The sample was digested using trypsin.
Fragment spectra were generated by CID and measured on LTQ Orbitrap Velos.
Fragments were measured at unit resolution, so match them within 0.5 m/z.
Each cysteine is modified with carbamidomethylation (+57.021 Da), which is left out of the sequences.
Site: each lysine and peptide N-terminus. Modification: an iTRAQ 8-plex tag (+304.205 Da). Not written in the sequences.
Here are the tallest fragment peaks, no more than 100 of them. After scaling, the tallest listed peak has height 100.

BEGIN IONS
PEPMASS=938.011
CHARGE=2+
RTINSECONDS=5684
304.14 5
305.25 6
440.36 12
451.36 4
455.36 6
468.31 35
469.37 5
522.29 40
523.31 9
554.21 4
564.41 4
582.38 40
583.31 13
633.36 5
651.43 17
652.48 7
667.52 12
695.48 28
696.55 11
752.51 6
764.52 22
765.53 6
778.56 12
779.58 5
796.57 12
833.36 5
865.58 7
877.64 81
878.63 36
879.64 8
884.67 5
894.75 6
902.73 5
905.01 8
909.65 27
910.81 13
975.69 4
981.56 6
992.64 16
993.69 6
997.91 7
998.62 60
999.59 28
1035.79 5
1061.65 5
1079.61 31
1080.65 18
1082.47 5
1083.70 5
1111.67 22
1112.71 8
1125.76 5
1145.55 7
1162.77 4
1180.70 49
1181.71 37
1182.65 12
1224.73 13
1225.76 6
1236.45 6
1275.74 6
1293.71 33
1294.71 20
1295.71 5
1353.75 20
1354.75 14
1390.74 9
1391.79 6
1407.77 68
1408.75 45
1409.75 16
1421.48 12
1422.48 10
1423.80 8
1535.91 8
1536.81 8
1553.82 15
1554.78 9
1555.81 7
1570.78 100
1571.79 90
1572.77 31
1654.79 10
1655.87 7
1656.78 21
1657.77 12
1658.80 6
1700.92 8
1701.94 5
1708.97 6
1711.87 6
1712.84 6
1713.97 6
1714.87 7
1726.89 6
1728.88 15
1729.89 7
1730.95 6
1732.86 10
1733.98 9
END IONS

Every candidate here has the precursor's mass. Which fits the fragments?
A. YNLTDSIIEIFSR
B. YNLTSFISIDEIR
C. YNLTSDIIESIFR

Option C. Totals of matched b and y ions: 17 for A, 10 for B and 19 for C.

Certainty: 0.99
Peak labels: 877.64 y7; 1407.77 y12; 998.62 b6; 1180.70 y10; 1408.75 y12 13C; 522.29 y4; 582.38 b2; 1181.71 y10 13C; 878.63 y7 13C; 468.31 b1; 1293.71 y11; 1079.61 y9; 695.48 b3; 999.59 b6 13C; 1111.67 b7; 764.52 y6; 1353.75 b9; 1294.71 y11 13C; 1080.65 y9 13C; 651.43 y5; 992.64 y8; 1553.82 b11; 1354.75 b9 13C; 1224.73 b8; 583.31 b2 13C; 778.56 b4-H2O; 440.36 a1; 796.57 b4; 667.52 a3; 696.55 b3 13C; 1554.78 b11 13C; 1390.74 y12-NH3; 523.31 y4 13C; 1535.91 b11-H2O; 1112.71 b7 13C; 1700.92 b12; 1423.80 b10-NH3; 865.58 b5-H2O; 652.48 y5 13C; 1225.76 b8 13C; 765.53 y6 13C; 1275.74 y11-H2O; 1391.79 y12-NH3 13C; 981.56 b6-NH3; 305.25 y2-NH3; 993.69 y8 13C; 469.37 b1 13C; 1701.94 b12 13C; 1061.65 y9-H2O; 633.36 y5-H2O; 304.14 y2-H2O; 564.41 b2-H2O; 1162.77 y10-H2O